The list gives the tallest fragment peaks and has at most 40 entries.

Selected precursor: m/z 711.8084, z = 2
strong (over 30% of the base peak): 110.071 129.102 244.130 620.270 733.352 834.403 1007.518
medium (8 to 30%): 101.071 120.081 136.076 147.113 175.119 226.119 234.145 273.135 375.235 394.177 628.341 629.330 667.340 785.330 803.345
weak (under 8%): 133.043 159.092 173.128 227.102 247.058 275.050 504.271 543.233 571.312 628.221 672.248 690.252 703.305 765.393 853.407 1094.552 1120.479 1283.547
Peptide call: C[Pyro-carbamidomethyl]MADKTLPEC[Carbamidomethyl]SK
Posterior probability: 75%
Identified fragments:
620.270  y5
129.102  y1-H2O
834.403  y7
733.352  y6
394.177  y3
803.345  b7
234.145  y2
785.330  b7-H2O
147.113  y1
690.252  b6
672.248  b6-H2O
133.043  Imm-C(cam)
247.058  a2
275.050  b2

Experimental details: Organism of origin: Homo sapiens. The sample: material: depleted plasma; time: baseline; treatment: none (pre-treatment); clinical group: axial spondyloarthritis, non-responder. Protease used: trypsin. These spectra were measured on Q Exactive HF.